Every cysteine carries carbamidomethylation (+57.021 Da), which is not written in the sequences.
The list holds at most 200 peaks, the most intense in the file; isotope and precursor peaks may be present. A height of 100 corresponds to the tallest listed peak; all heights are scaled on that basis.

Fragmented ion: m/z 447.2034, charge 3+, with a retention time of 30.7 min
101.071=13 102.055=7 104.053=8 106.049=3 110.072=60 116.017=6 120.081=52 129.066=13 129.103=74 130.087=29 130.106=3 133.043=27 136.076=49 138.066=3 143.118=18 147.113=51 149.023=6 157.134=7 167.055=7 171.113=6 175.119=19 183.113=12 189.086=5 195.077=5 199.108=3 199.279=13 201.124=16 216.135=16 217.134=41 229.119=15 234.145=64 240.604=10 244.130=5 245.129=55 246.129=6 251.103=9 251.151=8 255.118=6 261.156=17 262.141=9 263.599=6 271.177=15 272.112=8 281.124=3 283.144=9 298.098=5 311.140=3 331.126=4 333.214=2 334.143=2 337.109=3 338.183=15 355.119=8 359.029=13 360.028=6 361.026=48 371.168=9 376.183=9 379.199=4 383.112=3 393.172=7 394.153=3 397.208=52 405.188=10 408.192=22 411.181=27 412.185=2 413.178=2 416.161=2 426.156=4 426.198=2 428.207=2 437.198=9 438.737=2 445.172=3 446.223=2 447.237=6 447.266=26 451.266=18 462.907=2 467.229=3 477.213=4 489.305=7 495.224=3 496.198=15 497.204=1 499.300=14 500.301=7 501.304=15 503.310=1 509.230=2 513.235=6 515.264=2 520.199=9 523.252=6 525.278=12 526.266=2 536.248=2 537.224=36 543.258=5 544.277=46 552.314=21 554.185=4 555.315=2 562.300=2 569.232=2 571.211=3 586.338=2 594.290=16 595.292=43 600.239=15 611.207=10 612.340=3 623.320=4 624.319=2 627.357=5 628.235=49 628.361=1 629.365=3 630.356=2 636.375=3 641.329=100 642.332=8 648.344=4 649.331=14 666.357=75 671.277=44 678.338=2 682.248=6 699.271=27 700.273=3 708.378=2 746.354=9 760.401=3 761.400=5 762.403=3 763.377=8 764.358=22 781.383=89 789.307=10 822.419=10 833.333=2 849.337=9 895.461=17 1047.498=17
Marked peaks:
ion	m/z
imm H	110.072
imm F	120.081
y1-H2O	129.103
y1-NH3	130.087
y1-H2O isotope	130.106
a1	133.043
imm Y	136.076
y1	147.113
y3 2+	199.108
y2-H2O	216.135
y2	234.145
a2	246.129
int. HCG	355.119
y3-H2O	379.199
b3-H2O	393.172
y3	397.208
int. PFY	408.192
b3	411.181
b3 isotope	412.185
int. HCGA	426.156
int. PFYS	495.224
y4-H2O	526.266
y4	544.277
b4	571.211
a5	600.239
y5-H2O	623.320
y5-H2O isotope	624.319
b5	628.235
y5	641.329
y5 isotope	642.332
a6	671.277
b6	699.271
b6 isotope	700.273
Top candidate: CLHCGAPFYSK 0.99
Molecular formula: C59H86N16O16S2; Calculated mass: 1338.5849 Da; Error: +2.6 ppm; Explained intensity: 43%; Source protein: Proline--tRNA ligase (proS, A0A0B7H3D2); Position in protein: 399-409; Observed mass: 1338.588 Da; Order not shown by the fragments: C1-H3
Likely also present: LDNTIYR (2+), giving y1 175.119, b2 229.119, y2 338.183, y3 451.266, y4 552.314, y5 666.357, y6 781.383

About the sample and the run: Protease for the digest: trypsin. Acquired on Q Exactive.